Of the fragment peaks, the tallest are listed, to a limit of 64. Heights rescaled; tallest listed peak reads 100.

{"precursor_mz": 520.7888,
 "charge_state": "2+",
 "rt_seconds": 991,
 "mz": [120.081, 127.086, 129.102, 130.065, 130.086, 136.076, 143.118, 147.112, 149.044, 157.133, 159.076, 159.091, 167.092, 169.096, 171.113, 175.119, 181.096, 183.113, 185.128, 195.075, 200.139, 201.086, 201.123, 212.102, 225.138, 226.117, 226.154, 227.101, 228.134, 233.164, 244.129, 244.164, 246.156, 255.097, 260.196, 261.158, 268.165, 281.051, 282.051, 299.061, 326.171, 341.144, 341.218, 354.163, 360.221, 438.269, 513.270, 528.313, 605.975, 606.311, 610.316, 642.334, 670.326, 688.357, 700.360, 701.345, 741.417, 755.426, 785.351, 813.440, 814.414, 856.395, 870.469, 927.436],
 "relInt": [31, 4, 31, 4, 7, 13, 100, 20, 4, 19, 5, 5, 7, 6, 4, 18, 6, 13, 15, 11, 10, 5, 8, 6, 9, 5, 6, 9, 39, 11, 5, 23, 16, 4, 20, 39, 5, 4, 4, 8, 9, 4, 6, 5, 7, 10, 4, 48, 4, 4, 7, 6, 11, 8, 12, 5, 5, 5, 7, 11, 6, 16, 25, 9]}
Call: (cam)-IGLGDPAVNK
Confidence: probable
Modified residues: carbamidomethylation on the N-terminus
Cleavages seen: 8 of 9
Observed mass: 1039.563 Da
Order not shown by the fragments: G4-D5
Fragment ions: 147.112 is y1 | 261.158 is y2 | 360.221 is y3 | 528.313 is y5 | 700.360 is y7 | 813.440 is y8 | 870.469 is y9 | 171.113 is b1 | 228.134 is b2 | 341.218 is b3 | 513.270 is b5 | 610.316 is b6 | 129.102 is y1-H2O | 130.086 is y1-NH3 | 244.129 is y2-NH3 | 143.118 is a1 | 200.139 is a2 | 169.096 is int PA | 268.165 is int PAV | 341.144 is int GDPA

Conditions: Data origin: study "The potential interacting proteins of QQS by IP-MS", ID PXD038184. Biological source: Arabidopsis thaliana. Sample conditions: material: anthers; time: flower stage 12-15; extract: immunoprecipitate. The sample was digested using trypsin. Instrument: LTQ (fragmentation by HCD).